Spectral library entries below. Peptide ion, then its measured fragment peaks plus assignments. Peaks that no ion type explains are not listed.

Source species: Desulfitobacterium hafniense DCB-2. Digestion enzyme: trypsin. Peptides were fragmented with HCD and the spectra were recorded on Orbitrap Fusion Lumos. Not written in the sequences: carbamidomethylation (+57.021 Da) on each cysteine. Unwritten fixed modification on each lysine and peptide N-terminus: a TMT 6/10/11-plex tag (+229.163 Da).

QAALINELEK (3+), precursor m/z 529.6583
102.06 <53> [imm. E]
215.14 <52> [internal EL-CO]
216.10 <81> [internal NE-CO]
226.08 <107> [internal NE-H2O]
228.13 <65> [internal IN]
230.17 <268> [whole tag]
243.13 <14> [internal EL]
244.09 <117> [internal NE]
244.16 <24> [y2-H2O 2+]
330.24 <29> [a1]
357.18 <39> [internal INE]
358.23 <146> [b1]
359.25 <17> [y1-NH3]
376.28 <562> [y1]
401.27 <36> [a2]
429.27 <259> [b2]
472.31 <71> [a3]
487.31 <126> [y2-H2O]
500.31 <795> [b3]
505.32 <737> [y2]
585.39 <73> [a4]
613.39 <999> [b4]
618.40 <274> [y3]
698.48 <27> [a5]
726.47 <216> [b5]
729.44 <31> [y4-H2O]
747.45 <87> [y4]
840.52 <109> [b6]
844.47 <27> [y5-NH3]
861.49 <89> [y5]
941.57 <21> [a7]
952.53 <26> [b7-NH3]
969.56 <67> [b7]
Probability: 0.99